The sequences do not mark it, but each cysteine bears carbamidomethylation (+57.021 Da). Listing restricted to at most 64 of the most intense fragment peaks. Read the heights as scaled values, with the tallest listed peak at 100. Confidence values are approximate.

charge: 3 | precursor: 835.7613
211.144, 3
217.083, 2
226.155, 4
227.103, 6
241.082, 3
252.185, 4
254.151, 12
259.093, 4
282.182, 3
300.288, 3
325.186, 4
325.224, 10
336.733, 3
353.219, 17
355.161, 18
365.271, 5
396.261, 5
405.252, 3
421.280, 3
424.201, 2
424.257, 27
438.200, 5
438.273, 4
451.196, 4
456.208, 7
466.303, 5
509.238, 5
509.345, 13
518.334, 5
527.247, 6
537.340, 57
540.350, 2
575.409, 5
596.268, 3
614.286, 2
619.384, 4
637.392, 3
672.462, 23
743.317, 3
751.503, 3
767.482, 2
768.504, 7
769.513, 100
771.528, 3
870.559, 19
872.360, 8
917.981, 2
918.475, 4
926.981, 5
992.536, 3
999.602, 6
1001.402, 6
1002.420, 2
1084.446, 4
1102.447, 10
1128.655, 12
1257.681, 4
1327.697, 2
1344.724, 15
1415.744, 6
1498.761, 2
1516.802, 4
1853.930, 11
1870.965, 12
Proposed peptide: AS(ph)LVALPEQTASEEETPPPLLTK(+4)
Certainty: confident
Molecular formula: C107H174[2H]4N25O41P
Theoretical neutral mass: 2504.2601 Da
Share of listed intensity explained: 78%
Bond coverage: 15 of 22
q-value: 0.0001
Taxon: Homo sapiens
Observed mass: 2504.262 Da
Residues the ladder does not order: A1-V4, P7-Q9, P19-L20, T22-K23
Fragment matches:
| m/z | ion |
|---|---|
| 211.144 | int(LP) |
| 217.083 | int(SE) |
| 227.103 | int(PE) |
| 241.082 | int(EE-H2O) |
| 252.185 | y2 |
| 254.151 | b3-H3PO4 |
| 259.093 | int(EE) |
| 282.182 | int(ALP) |
| 336.733 | y6++ |
| 353.219 | b4-H3PO4 |
| 355.161 | int(PEQ) |
| 365.271 | y3 |
| 405.252 | int(PPPL) |
| 421.280 | int(PPLL) |
| 424.257 | b5-H3PO4 |
| 451.196 | b4 |
| 456.208 | int(PEQT) |
| 518.334 | int(PPPLL) |
| 527.247 | int(PEQTA) |
| 537.340 | b6-H3PO4 |
| 575.409 | y5 |
| 619.384 | int(PPPLLT) |
| 672.462 | y6 |
| 751.503 | y7-H2O |
| 769.513 | y7 |
| 870.559 | y8 |
| 926.981 | y17-H2O++ |
| 992.536 | y18++ |
| 999.602 | y9 |
| 1128.655 | y10 |
| 1257.681 | y11 |
| 1327.697 | y12-NH3 |
| 1344.724 | y12 |
| 1415.744 | y13 |
| 1516.802 | y14 |
| 1853.930 | y17-NH3 |
| 1870.965 | y17 |

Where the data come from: Taxon: Homo sapiens. Peptides were generated by digestion with trypsin. The spectra were recorded on Q Exactive HF-X. Peaks come from MaxQuant's processed lists, in which most multiply charged fragments are given as 1+.